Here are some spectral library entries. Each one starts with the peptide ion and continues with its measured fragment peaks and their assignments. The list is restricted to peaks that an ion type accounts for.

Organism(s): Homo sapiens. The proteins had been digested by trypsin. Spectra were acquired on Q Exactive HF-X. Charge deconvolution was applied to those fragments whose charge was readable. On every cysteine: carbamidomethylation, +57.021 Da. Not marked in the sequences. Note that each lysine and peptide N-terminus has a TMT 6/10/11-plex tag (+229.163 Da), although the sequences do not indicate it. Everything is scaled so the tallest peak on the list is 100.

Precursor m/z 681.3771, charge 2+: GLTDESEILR
<peaks>
    (102.0549; 9) "E immonium"
    (112.0869; 4) "R-17 immonium"
    (158.0924; 8) "y1-17"
    (175.1190; 41) "y1"
    (217.0820; 5) "int TD"
    (230.1702; 42) "tag ion"
    (259.1968; 3) "a1"
    (271.1754; 9) "y2-17"
    (287.1945; 13) "b1"
    (372.2809; 6) "a2"
    (400.2755; 7) "b2"
    (401.2874; 10) "y3"
    (501.3236; 5) "b3"
    (616.3533; 31) "b4"
    (745.3934; 8) "b5"
    (746.4040; 22) "y6"
    (814.4151; 5) "b6-18"
    (832.4246; 9) "b6"
    (861.4301; 3) "y7"
    (933.4727; 7) "a7"
    (943.4553; 3) "b7-18"
    (961.4695; 41) "b7"
    (1074.5547; 10) "b8"
    (1361.7482; 100) "precursor"
</peaks>
Certainty: near certain